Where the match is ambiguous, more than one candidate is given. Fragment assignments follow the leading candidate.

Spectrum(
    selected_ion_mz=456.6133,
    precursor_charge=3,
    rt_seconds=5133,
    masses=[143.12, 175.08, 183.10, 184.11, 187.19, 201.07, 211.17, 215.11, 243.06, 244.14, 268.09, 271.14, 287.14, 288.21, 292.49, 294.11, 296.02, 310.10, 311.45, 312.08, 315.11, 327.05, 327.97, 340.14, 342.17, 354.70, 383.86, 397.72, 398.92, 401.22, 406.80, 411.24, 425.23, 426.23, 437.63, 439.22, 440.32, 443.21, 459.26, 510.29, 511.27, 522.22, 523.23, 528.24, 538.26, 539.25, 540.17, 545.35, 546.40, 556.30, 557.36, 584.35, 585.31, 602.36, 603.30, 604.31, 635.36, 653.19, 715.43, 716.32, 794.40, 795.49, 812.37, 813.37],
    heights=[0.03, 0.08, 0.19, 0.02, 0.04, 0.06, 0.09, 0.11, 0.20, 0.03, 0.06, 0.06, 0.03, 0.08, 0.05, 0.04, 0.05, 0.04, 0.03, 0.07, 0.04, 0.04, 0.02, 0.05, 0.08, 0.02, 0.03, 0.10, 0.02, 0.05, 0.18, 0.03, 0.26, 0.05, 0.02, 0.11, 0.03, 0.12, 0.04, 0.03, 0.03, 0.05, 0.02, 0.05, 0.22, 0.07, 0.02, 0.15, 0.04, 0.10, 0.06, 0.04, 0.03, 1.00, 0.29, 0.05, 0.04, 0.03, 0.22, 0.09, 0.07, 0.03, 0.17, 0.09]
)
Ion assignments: 175.08 y1 +R, 288.21 y2 +I, 401.22 y3 +I, 545.35 y5 +SG, 602.36 y6 +G, 715.43 y7 +L, 812.37 y8 +P, 406.80 y8++, 243.06 b2 +IE, 342.17 b3 +V, 443.21 b4 +T, 556.30 b5 +I, 271.14 y2-NH3, 397.72 y8-H2O++, 425.23 b4-H2O, 538.26 b5-H2O, 635.36 b6-H2O, 215.11 a2, 426.23 b4-H2O isotope, 539.25 b5-H2O isotope, 546.40 y5 isotope, 603.30 y6 isotope, 716.32 y7 isotope, 813.37 y8 isotope
First choice: IEVTIPLGSGIIR
Certainty: 0.99
Other contenders: nothing close
Monoisotopic mass: 1366.8184 Da | Cleavages seen: 10 of 12 | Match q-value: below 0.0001 | Source protein: Ribosome hibernation promoting factor (hpf, D6GT75) | Measured neutral mass: 1366.818 Da

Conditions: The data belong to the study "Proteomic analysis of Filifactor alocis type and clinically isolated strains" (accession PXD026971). The specimen is from Filifactor alocis. The protease here was trypsin. Instrument = Orbitrap Fusion; fragmentation = HCD. Fragment tolerance: 0.5 m/z.